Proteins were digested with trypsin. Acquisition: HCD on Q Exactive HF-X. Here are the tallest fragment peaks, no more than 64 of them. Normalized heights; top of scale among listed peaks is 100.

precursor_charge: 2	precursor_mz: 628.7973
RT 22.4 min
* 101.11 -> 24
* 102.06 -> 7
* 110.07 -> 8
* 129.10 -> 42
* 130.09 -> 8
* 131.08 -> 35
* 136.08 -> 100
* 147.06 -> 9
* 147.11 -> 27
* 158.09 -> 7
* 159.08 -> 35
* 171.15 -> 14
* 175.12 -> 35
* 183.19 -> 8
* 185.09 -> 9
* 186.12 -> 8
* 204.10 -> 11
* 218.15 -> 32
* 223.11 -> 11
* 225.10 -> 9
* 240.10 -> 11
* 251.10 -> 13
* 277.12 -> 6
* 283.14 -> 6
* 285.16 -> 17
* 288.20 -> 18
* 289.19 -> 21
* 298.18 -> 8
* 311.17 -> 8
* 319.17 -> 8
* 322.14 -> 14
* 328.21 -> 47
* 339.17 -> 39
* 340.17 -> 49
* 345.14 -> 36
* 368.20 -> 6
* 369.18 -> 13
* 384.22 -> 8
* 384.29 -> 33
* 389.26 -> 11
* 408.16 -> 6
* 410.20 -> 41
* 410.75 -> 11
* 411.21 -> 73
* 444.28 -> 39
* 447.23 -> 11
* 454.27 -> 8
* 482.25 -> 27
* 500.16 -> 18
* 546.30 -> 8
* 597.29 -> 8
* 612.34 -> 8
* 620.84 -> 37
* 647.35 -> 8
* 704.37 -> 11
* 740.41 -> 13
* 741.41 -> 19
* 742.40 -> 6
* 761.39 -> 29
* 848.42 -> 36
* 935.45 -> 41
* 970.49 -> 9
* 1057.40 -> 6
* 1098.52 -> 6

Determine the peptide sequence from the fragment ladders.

The precursor at m/z 628.7973, charge 2+, has a neutral mass of 1255.580 Da.

y series, reading in from the C-terminus, initial value water plus a proton (19.018):
y1 175.12: +156.10 = R
y3 319.17: +144.05 = a gap that fits G + S (order open)
y4 447.23: +128.06 = Q
y5 546.30: +99.07 = V
y6 647.35: +101.05 = T
y7 704.37: +57.02 = G
y8 761.39: +57.02 = G
y9 848.42: +87.03 = S
y10 935.45: +87.03 = S
y11 1098.52: +163.07 = Y
Step from the last y ion to MH+: 158.07 = a gap that fits A + S, or G + T (order open)

For the b series, read from the N-terminus and start from a proton (1.007):
b2 159.08: +158.07 = a gap that fits A + S, or G + T (order open)
b3 322.14: +163.06 = Y

So far the sequence reads <158.07>YSSGGTVQ<144.05>R, with masses in place of the unread parts.

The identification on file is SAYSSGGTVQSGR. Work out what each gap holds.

158.07 Da is SA, whose residues add up to 158.069.
144.05 Da is SG, whose residues add up to 144.053.
Peptide mass: 1255.579 Da (calculated).

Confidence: very strong
Peak annotations:
y1: 175.12
y3: 319.17
y4: 447.23
y5: 546.30
y6: 647.35
y7: 704.37
y8: 761.39
y9: 848.42
y10: 935.45
y11: 1098.52
b2: 159.08
b3: 322.14
y1-NH3: 158.09
a2: 131.08
imm Y: 136.08